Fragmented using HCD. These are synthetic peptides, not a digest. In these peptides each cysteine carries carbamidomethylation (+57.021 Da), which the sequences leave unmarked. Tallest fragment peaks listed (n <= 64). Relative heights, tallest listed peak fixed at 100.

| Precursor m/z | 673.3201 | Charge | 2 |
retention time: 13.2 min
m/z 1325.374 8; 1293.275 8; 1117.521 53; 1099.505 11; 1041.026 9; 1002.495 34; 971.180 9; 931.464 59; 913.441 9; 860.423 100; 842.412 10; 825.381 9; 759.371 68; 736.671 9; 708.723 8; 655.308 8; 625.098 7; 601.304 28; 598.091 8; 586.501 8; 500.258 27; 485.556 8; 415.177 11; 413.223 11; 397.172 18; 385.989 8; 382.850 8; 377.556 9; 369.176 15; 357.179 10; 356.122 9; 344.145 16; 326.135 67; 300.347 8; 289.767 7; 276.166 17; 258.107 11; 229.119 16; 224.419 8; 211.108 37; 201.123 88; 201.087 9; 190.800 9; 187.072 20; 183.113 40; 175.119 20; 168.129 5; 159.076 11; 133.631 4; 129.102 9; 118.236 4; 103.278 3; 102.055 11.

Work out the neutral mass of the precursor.
Using (m/z − 1.00728) × 2, the mass is 1344.626 Da.

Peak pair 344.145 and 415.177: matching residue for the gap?
Spacing 71.032 -> alanine (A), residue mass 71.037.

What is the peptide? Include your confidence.
1. EVDAATSATSHTR [99%]

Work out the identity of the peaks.
y8 (860.423), a2 (201.123), y7 (759.371), b3-H2O (326.135), y9 (931.464), y11 (1117.521), b2-H2O (211.108), y10 (1002.495), y5 (601.304), y4 (500.258), internal DA (187.072), y1 (175.119), b4-H2O (397.172), y2 (276.166), b2 (229.119), b3 (344.145), y11-H2O (1099.505), b4 (415.177), internal DAA (258.107), y3 (413.223), a1 (102.055), internal SA (159.076), y8-H2O (842.412), internal VDAA (357.179), y9-H2O (913.441)

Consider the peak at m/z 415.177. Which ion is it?
The peak at m/z 415.177 belongs to b4, i.e. the first 4 residues (EVDA), charge 1+.

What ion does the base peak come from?
m/z 860.423 is y8: the last 8 residues (TSATSHTR), charge 1+.

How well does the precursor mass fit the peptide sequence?
The calculated m/z is 673.3208, so the error is -1.0 ppm.

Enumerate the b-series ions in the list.
b2, b3 and b4.